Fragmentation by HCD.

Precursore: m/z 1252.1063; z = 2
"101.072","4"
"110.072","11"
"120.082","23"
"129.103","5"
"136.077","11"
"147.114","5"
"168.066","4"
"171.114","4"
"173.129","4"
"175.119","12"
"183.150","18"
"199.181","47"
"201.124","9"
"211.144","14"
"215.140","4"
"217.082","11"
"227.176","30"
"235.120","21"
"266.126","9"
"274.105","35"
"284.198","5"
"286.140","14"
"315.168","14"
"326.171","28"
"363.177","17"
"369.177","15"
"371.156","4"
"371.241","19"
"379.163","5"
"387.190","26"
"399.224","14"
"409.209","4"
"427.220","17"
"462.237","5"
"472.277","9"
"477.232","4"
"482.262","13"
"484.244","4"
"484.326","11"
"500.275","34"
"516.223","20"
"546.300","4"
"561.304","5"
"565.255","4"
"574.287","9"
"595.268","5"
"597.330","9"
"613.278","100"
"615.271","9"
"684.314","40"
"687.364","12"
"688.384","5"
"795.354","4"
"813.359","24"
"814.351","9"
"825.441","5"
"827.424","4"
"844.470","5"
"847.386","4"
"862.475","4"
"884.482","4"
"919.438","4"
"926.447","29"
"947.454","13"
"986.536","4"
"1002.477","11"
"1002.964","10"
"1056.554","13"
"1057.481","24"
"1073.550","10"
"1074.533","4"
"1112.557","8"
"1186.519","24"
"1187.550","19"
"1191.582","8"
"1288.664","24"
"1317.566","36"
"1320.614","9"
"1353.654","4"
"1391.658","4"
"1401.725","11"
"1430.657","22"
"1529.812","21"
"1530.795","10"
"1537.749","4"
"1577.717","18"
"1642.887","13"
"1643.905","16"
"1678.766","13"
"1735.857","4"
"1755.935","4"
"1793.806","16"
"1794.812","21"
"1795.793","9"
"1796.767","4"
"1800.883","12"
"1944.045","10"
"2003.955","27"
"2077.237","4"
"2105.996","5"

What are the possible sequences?
#1 LIGDTPIDTFLMEMLEAPHQMT (99%)

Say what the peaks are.
imm(Q) 101.07, imm(H) 110.07, imm(F) 120.08, internal IG 171.11, internal PI-CO 183.15, a2 199.18, internal PI 211.14, internal DT 217.08, b2 227.18, internal PH 235.12, internal HQ 266.13, internal GDT 274.11, b3 284.20, internal IGD 286.14, internal PID 326.17, internal PHQ 363.18, internal GDTP 371.16, y3 379.16, internal IGDT 387.19, b4 399.22, internal DTPI 427.22, a5 472.28, internal IDTF 477.23, b5-H2O 482.26, b5 500.28, y4 516.22, internal PIDTF 574.29, y5-H2O 595.27, b6 597.33, y5 613.28, y6 684.31, y7-H2O 795.35, y7 813.36, b8 825.44, y8 926.45, y17^2+ 1002.48, y9 1057.48, b10 1073.55, y10 1186.52, y11 1317.57, y12 1430.66, y13 1577.72, y14 1678.77, y15 1793.81, y15 13C 1794.81, y17 2003.96

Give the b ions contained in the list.
b2, b3, b4, b5, b6, b8 and b10.

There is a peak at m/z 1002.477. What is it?
m/z 1002.477, ion y17^2+, the last 17 residues (PIDTFLMEMLEAPHQMT), charge 2+.